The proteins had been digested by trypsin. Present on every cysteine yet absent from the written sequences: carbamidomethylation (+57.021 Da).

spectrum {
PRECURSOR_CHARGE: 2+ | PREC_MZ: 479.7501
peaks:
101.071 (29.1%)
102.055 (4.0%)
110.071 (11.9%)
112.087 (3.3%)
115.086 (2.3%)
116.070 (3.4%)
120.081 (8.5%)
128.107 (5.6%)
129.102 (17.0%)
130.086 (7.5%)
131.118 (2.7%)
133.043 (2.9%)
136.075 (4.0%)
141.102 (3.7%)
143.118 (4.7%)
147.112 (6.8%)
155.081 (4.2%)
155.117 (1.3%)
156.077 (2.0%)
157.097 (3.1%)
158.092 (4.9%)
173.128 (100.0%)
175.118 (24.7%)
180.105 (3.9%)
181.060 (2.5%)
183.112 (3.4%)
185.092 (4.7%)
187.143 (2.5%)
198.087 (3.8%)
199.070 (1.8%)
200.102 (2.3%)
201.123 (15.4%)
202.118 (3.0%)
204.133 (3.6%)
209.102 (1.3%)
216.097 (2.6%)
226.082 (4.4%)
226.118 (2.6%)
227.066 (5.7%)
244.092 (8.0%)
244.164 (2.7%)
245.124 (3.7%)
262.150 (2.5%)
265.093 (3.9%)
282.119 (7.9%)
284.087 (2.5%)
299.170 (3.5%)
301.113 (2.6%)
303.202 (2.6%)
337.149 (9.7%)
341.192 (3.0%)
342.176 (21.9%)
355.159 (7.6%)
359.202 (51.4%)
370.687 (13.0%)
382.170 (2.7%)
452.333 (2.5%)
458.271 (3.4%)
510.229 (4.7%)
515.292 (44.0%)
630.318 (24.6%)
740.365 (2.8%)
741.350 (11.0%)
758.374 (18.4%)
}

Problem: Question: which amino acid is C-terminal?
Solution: Arginine, R.

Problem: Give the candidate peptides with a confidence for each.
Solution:
- SLQDGVPSR: 99%

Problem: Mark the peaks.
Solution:
101.071: Imm-Q
112.087: Imm-R-17
129.102: internal GV-28
157.097: internal GV
158.092: y1-17
173.128: a2
175.118: y1
183.112: b2-18
185.092: internal PS
201.123: b2
216.097: internal QD-28
244.092: internal QD
245.124: y2-17
262.150: y2
301.113: internal QDG
341.192: y3-18
342.176: y3-17
359.202: y3
370.687: y7-18(2+)
458.271: y4
515.292: y5
630.318: y6
740.365: y7-18
741.350: y7-17
758.374: y7

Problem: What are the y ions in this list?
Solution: y1, y2, y3, y4, y5, y6 and y7.

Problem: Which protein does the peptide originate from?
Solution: Ig-like domain-containing protein (ENSRNOG00000068268, M0R628), residues 68 to 76; it is shared, with other genes numbering 5.